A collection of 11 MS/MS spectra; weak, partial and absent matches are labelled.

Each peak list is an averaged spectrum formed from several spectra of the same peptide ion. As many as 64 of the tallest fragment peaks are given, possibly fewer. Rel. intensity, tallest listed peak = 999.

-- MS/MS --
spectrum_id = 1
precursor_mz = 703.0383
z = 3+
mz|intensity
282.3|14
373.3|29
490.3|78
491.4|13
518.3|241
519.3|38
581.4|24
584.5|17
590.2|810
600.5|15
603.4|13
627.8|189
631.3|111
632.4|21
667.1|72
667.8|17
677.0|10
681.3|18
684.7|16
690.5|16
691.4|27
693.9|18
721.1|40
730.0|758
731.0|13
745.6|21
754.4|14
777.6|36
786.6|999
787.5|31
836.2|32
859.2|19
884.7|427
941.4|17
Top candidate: EPIPVLPTVHYNM(+15.99)GGIPTR, probability 99%
PTMs: oxidation on M13 | Elemental formula: C95H151N25O27S | Theoretical neutral mass: 2106.0932 Da | Matched intensity: 89% | Backbone bonds with an ion: 7 of 18
Fragment ions:
  373.3 y3
  518.3 b5-H2O
  519.3 b5-H2O+i
  581.4 y10^2
  590.2 y16^3
  627.8 y17^3
  631.3 b6-H2O or y11^2
  721.1 y13-H2O^2
  730.0 y13^2
  745.6 b13-H2O^2
  777.6 y14-H2O^2
  786.6 y14^2
  836.2 y15^2
  884.7 y16^2

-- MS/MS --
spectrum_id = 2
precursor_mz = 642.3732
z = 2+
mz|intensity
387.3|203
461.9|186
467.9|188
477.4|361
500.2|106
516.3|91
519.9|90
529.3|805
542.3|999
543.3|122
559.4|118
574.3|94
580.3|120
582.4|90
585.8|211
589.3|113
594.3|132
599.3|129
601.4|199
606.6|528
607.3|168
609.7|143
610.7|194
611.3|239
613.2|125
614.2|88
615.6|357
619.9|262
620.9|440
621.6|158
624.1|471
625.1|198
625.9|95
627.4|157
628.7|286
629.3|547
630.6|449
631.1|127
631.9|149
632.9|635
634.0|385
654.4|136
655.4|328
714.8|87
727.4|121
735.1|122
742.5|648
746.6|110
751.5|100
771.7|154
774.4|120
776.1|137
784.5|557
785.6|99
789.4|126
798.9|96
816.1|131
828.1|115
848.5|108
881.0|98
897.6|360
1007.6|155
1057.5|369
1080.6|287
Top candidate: IIC(+57.02)LEIPLQGK, probability 99%
PTMs: carbamidomethylation on C3 | Elemental formula: C58H102N14O16S | Theoretical neutral mass: 1282.7319 Da | Matched intensity: 37% | Backbone bonds with an ion: 6 of 10
Fragment ions:
  387.3 b3
  500.2 b4
  529.3 y9^2
  542.3 y5
  543.3 y5+i
  611.3 b5-H2O
  629.3 b5
  655.4 y6
  742.5 b6
  784.5 y7
  785.6 y7+i
  897.6 y8
  1057.5 y9
  1080.6 b9

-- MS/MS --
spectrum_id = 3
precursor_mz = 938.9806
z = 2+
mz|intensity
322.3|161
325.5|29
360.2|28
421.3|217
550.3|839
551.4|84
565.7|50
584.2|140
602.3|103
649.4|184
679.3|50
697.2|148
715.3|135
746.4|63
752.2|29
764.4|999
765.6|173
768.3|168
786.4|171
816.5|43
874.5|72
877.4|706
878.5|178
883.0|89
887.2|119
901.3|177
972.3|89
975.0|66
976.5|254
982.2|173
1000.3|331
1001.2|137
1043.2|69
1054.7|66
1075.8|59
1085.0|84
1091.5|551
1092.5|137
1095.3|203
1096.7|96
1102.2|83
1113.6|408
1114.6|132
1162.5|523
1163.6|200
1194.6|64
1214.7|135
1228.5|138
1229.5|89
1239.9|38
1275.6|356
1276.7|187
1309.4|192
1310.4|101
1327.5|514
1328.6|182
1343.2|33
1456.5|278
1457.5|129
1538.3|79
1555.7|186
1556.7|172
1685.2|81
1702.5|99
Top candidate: ETEEIIADVLDVEVFR, probability 99%
PTMs: none | Elemental formula: C83H133N19O30 | Theoretical neutral mass: 1875.9466 Da | Matched intensity: 81% | Backbone bonds with an ion: 12 of 15
Fragment ions:
  322.3 y2
  360.2 b3
  421.3 y3
  550.3 y4
  551.4 y4+i
  584.2 b5-H2O
  602.3 b5
  649.4 y5
  697.2 b6-H2O
  715.3 b6
  746.4 y6-H2O
  764.4 y6
  765.6 y6+i
  768.3 b7-H2O
  786.4 b7
  874.5 y15^2
  877.4 y7
  878.5 y7+i
  901.3 b8
  976.5 y8
  1000.3 b9
  1001.2 b9+i
  1091.5 y9
  1092.5 y9+i
  1113.6 b10
  1114.6 b10+i
  1162.5 y10
  1163.6 y10+i
  1228.5 b11
  1229.5 b11+i
  1275.6 y11
  1276.7 y11+i
  1327.5 b12
  1328.6 b12+i
  1456.5 b13
  1457.5 b13+i
  1555.7 b14
  1556.7 b14+i

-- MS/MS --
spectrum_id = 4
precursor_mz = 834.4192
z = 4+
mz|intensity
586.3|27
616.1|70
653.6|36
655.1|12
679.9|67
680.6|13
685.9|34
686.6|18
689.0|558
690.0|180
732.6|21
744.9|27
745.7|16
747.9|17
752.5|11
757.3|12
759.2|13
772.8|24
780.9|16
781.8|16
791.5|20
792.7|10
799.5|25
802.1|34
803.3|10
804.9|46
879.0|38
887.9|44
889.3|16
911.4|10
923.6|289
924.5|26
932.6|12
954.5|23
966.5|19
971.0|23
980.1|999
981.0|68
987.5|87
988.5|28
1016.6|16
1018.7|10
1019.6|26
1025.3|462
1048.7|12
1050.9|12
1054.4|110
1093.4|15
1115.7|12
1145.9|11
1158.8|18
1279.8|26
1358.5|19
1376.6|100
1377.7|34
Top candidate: AVSEHVENAGVHSGDATIALPPYSLSEDILSR, probability 98%
PTMs: none | Elemental formula: C144H228N40O51 | Theoretical neutral mass: 3333.6477 Da | Matched intensity: 70% | Backbone bonds with an ion: 7 of 31
Fragment ions:
  689.0 y12^2
  732.6 y6
  923.6 b19^2 or y17^2
  971.0 b20-H2O^2
  980.1 b20^2
  987.5 b29^3
  1019.6 y9
  1025.3 b30^3
  1054.4 b31^3
  1279.8 y11
  1376.6 y12
  1377.7 y12+i

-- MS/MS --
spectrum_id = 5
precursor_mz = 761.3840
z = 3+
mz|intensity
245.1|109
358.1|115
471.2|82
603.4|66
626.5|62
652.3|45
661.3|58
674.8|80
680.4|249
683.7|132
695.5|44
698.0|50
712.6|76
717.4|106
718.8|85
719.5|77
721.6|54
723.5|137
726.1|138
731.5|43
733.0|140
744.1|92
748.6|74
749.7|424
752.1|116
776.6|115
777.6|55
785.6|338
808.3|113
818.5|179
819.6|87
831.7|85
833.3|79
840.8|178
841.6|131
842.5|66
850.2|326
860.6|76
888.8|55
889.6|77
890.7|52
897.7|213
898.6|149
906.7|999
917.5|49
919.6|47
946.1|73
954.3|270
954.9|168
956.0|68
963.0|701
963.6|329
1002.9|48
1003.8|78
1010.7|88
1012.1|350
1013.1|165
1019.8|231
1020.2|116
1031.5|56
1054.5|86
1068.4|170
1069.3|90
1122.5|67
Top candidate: EILDIYSVLC(+57.02)TLNEFNNPK, probability 50%
Fragment ions:
  358.1 y3
  471.2 b4
  850.2 y14^2
  906.7 y15^2
  963.0 b16^2
  1020.2 b17^2

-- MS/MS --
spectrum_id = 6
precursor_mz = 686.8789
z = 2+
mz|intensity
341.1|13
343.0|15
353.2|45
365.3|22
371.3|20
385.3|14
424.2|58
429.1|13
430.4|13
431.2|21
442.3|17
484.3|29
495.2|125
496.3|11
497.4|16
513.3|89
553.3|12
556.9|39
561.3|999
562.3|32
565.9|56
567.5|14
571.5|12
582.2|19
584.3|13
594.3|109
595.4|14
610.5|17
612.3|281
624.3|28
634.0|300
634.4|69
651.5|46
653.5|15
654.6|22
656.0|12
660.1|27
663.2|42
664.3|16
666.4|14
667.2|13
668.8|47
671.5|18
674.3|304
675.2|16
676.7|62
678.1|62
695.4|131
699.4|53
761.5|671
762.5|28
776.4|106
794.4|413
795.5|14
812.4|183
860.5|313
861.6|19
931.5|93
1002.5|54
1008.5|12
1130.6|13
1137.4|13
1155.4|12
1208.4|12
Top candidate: EIQAAVSIPVM(+15.99)AK, probability 99%
PTMs: oxidation on M11 | Elemental formula: C60H105N15O19S | Theoretical neutral mass: 1371.7432 Da | Matched intensity: 75% | Backbone bonds with an ion: 8 of 12
Fragment ions:
  353.2 b3-H2O
  365.3 y3
  371.3 b3
  424.2 b4-H2O
  495.2 b5-H2O
  513.3 b5
  556.9 y11-H2O^2
  561.3 y5
  562.3 y5+i
  565.9 y11^2
  594.3 b6-H2O
  595.4 b6-H2O+i
  612.3 b6
  674.3 y6
  675.2 y6+i
  699.4 b7
  761.5 y7
  762.5 y7+i
  794.4 b8-H2O
  812.4 b8
  860.5 y8
  861.6 y8+i
  931.5 y9
  1002.5 y10

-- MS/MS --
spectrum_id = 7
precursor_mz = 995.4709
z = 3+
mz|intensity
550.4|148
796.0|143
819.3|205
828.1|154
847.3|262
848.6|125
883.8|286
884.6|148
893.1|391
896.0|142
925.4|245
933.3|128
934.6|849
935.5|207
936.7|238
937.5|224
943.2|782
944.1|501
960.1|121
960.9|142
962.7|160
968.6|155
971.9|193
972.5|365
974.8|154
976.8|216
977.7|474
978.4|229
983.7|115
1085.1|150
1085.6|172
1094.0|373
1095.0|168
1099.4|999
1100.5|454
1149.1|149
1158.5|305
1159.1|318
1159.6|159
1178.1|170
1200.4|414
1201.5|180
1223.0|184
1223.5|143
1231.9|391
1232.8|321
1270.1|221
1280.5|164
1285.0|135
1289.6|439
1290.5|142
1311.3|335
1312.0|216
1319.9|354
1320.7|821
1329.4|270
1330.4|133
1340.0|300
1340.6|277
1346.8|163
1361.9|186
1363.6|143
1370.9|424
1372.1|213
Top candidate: GTFTDFENTFEHTQETPMQLTLATPK, probability 90%
PTMs: none | Elemental formula: C132H198N32O45S | Theoretical neutral mass: 2983.3910 Da | Matched intensity: 44% | Backbone bonds with an ion: 13 of 25
Fragment ions:
  550.4 y10^2
  828.1 b14^2
  848.6 y15^2
  883.8 b15-H2O^2
  893.1 b15^2
  943.2 b16^2
  1094.0 y19^2
  1099.4 y10
  1100.5 y10+i
  1158.5 y20^2
  1178.1 b20^2
  1200.4 y11
  1201.5 y11+i
  1231.9 y21^2
  1285.0 b22^2
  1289.6 y22^2
  1320.7 b23^2
  1329.4 y12
  1330.4 y12+i
  1340.0 y23^2
  1370.9 b24^2

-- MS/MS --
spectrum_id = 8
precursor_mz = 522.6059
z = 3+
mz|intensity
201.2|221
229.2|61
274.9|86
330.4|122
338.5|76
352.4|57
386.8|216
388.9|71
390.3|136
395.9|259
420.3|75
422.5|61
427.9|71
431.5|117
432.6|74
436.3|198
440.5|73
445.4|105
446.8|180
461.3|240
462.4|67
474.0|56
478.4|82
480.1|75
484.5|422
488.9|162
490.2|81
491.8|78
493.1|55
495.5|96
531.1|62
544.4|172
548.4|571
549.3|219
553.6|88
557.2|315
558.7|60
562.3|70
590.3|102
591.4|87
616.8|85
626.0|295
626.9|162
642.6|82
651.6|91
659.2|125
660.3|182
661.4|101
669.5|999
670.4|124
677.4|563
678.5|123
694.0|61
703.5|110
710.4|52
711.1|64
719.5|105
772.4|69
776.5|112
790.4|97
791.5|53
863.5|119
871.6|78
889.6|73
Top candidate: DLSHHLSVESASRK, probability 99%
PTMs: none | Elemental formula: C65H108N22O23 | Theoretical neutral mass: 1564.7958 Da | Matched intensity: 65% | Backbone bonds with an ion: 12 of 13
Fragment ions:
  201.2 a2
  229.2 b2
  274.9 y5^2
  352.4 b6^2
  388.9 y7^2
  390.3 y3
  395.9 b7^2
  445.4 b8^2
  461.3 y4
  462.4 y4+i
  484.5 y13^3
  488.9 y9^2
  544.4 b10-H2O^2
  548.4 y5
  549.3 y5+i
  553.6 b10^2
  557.2 y10^2
  562.3 a5
  590.3 b5
  626.0 y11^2
  669.5 y12^2
  677.4 y6
  678.5 y6+i
  703.5 b6
  710.4 b13^2
  772.4 b7-H2O
  776.5 y7
  790.4 b7
  791.5 b7+i
  863.5 y8
  889.6 b8

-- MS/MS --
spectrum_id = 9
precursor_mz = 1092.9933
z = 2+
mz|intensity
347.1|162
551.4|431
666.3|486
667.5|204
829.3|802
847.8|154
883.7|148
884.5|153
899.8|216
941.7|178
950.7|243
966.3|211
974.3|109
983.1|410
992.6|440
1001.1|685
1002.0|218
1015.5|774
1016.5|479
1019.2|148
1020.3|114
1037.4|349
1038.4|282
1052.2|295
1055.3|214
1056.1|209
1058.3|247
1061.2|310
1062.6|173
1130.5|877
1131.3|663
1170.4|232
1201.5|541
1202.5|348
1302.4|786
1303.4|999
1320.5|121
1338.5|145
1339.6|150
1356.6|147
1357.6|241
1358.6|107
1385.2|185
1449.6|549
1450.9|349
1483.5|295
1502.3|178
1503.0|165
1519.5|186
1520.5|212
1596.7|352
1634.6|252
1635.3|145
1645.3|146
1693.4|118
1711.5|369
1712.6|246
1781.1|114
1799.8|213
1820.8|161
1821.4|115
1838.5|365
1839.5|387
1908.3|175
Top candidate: AITTSDFM(+15.99)TADWYDGFSIK, probability 99%
PTMs: oxidation on M8 | Elemental formula: C99H141N21O33S | Theoretical neutral mass: 2183.9721 Da | Matched intensity: 62% | Backbone bonds with an ion: 14 of 18
Fragment ions:
  347.1 y3
  551.4 y5
  666.3 y6
  829.3 y7
  899.8 y15^2
  950.7 y16^2
  966.3 b9-H2O
  1001.1 y17^2
  1015.5 y8
  1016.5 y8+i
  1037.4 b10-H2O
  1038.4 b10-H2O+i
  1055.3 b10
  1130.5 y9
  1131.3 y9+i
  1170.4 b11
  1201.5 y10
  1202.5 y10+i
  1302.4 y11
  1338.5 b12-H2O
  1356.6 b12
  1449.6 y12
  1519.5 b13
  1520.5 b13+i
  1596.7 y13
  1634.6 b14
  1711.5 y14
  1712.6 y14+i
  1820.8 b16-H2O
  1838.5 b16
  1839.5 b16+i

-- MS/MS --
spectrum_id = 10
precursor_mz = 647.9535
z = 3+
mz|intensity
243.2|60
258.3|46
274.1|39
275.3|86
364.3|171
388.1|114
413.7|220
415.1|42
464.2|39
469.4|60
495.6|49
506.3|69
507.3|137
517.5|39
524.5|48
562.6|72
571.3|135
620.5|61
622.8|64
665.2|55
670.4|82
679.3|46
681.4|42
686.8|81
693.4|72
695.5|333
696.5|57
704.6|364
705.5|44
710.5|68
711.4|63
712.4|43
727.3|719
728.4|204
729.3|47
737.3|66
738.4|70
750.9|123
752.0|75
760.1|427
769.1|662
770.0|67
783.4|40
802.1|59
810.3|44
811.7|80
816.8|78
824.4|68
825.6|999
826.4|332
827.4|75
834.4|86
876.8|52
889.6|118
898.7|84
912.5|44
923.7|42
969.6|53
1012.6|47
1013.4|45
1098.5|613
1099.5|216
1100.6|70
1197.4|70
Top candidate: EYLEEHEGEVGEEHQK, probability 99%
PTMs: none | Elemental formula: C82H120N22O33 | Theoretical neutral mass: 1940.8388 Da | Matched intensity: 66% | Backbone bonds with an ion: 10 of 15
Fragment ions:
  275.3 y2
  364.3 y6^2
  388.1 b3-H2O
  413.7 y7^2
  571.3 y10^2
  670.4 y5
  695.5 y12-H2O^2
  704.6 y12^2
  727.3 y6
  728.4 y6+i
  760.1 y13-H2O^2
  769.1 y13^2
  783.4 b6-H2O
  825.6 y14^2
  834.4 b14^2
  889.6 b15-H2O^2
  898.7 b15^2
  912.5 b7-H2O
  1012.6 y9
  1098.5 b9-H2O
  1099.5 b9-H2O+i

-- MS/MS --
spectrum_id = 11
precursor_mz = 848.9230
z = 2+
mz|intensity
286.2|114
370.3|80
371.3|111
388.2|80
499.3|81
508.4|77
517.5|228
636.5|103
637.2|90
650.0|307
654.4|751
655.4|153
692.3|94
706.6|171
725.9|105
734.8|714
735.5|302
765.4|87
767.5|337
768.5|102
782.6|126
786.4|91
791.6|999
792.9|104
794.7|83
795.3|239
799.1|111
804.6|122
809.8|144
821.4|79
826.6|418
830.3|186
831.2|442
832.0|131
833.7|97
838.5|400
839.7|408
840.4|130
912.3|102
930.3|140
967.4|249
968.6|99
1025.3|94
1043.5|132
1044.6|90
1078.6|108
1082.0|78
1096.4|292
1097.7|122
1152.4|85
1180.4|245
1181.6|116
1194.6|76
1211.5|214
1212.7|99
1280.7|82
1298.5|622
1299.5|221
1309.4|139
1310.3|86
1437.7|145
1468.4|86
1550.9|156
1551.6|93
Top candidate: DIGLSDEEAIHEQLK, probability 99%
PTMs: none | Elemental formula: C72H117N19O28 | Theoretical neutral mass: 1695.8315 Da | Matched intensity: 70% | Backbone bonds with an ion: 14 of 14
Fragment ions:
  286.2 b3
  370.3 y3-H2O
  371.3 a4 or y3-NH3
  388.2 y3
  499.3 y4-H2O
  517.5 y4
  637.2 y5-NH3
  650.0 y11^2
  654.4 y5
  655.4 y5+i
  706.6 y12^2
  734.8 y13^2
  767.5 y6
  768.5 y6+i
  791.6 y14^2
  821.4 y7-NH3
  838.5 y7
  839.7 prec-H2O^2
  912.3 b9-H2O
  930.3 b9
  967.4 y8
  968.6 y8+i
  1025.3 b10-H2O
  1043.5 b10
  1044.6 b10+i
  1078.6 y9-H2O
  1096.4 y9
  1180.4 b11
  1181.6 b11+i
  1194.6 y10-NH3
  1211.5 y10
  1212.7 y10+i
  1298.5 y11
  1299.5 y11+i
  1309.4 b12
  1310.3 b12+i
  1437.7 b13
  1550.9 b14

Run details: This sample is of Schizosaccharomyces pombe origin. Fragmentation: CID. Fragments were measured at unit resolution, so match them within 0.5 m/z.